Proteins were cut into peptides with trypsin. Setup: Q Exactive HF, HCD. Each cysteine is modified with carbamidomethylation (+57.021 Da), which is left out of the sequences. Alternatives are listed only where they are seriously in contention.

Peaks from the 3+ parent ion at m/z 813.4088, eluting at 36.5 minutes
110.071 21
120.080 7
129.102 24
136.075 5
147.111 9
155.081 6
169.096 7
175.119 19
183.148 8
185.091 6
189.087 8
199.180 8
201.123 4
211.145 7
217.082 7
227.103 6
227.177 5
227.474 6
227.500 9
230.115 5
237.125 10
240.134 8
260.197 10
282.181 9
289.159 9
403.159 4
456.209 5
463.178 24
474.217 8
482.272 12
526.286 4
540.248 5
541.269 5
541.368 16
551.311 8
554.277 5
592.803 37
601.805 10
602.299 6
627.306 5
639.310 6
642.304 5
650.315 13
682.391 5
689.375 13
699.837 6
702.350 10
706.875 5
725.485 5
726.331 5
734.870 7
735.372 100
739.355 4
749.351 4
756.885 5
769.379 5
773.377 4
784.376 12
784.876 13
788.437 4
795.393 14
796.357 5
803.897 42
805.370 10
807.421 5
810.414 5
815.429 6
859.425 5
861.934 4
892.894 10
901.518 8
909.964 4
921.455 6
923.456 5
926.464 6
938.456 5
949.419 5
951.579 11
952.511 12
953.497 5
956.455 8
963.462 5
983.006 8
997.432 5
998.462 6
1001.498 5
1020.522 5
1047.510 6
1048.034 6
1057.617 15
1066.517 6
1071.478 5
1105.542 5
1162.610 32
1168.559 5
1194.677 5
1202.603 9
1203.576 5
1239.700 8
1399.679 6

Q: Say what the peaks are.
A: 110.071 is imm(H); 129.102 is y_1-H2O+; 147.111 is y_1+; 189.087 is a_2+; 217.082 is b_2+; 260.197 is y_2+; 456.209 is b_4-H2O+; 474.217 is b_4+; 541.368 is y_5+; 725.485 is y_7+; 807.421 is p-H2O+++; 861.934 is y_17++; 892.894 is b_17++; 926.464 is y_18++; 949.419 is b_18++; 951.579 is y_9+; 983.006 is y_19++; 1047.510 is y_20++; 1071.478 is b_9+; 1239.700 is y_13+

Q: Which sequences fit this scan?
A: SEKELESMHQGGSSPEALPALLK
Probability correct: 0.99
Runners-up: none